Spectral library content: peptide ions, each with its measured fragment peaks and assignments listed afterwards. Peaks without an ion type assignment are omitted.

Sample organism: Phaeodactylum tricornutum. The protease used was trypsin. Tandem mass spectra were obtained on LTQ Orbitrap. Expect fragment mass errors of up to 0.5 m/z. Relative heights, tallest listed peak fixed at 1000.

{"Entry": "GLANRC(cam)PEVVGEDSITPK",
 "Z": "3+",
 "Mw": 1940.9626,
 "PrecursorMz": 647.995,
 "mz": [244.2,345.3,473.4,490.6,499.5,549.1,577.6,636.0,660.4,699.7,789.5,790.7,799.7,846.5,847.7,850.3,886.6,945.6,946.7,997.7,998.8,1044.7],
 "intensity": [76,209,64,131,536,1000,147,62,66,87,141,274,691,766,305,774,133,346,116,191,73,54],
 "ion": ["y2","y3","y9^2+","b9-18^2+","b9^2+","b10^2+","b11^2+","y12^2+","y6","b13^2+","y7","b15-18^2+","b15^2+","y8","y8 iso1","b16^2+","y16^2+","y9","y9 iso1","b9","b9 iso1","y10"]}
ID confidence: confident, 99%